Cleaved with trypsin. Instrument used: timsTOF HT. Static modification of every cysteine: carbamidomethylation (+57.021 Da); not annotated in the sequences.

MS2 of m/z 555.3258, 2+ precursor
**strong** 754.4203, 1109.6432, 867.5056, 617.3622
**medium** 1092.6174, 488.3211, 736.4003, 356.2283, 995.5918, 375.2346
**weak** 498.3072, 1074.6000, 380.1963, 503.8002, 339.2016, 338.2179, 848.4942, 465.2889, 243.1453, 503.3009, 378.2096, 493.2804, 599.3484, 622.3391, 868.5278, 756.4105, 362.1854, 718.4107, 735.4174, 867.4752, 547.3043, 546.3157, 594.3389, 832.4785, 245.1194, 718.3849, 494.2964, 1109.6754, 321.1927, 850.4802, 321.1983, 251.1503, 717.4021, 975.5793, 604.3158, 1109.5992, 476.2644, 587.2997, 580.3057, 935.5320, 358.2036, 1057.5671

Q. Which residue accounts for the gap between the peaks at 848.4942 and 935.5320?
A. The gap comes to 87.0378. The residue that fits is serine (S), residue mass 87.0320.

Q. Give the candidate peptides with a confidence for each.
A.
1. NKLHEIISR	99%

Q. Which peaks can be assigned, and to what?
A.
243.1453  b2
251.1503  int(LH)
338.2179  b3-H2O
339.2016  b3-NH3
356.2283  b3
358.2036  y3-NH3
362.1854  int(LHE-H2O)
375.2346  y3
380.1963  int(LHE)
476.2644  b4-NH3
488.3211  y4
493.2804  b4
498.3072  y8++
546.3157  p-H2O++
594.3389  a5
599.3484  y5-H2O
604.3158  b5-H2O
617.3622  y5
622.3391  b5
717.4021  b6-H2O
718.3849  b6-NH3
735.4174  b6
736.4003  y6-H2O
754.4203  y6
848.4942  b7
850.4802  y7-NH3
867.5056  y7
935.5320  b8
995.5918  y8
1109.6432  p

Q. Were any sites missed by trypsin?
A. 1 skipped, after K2.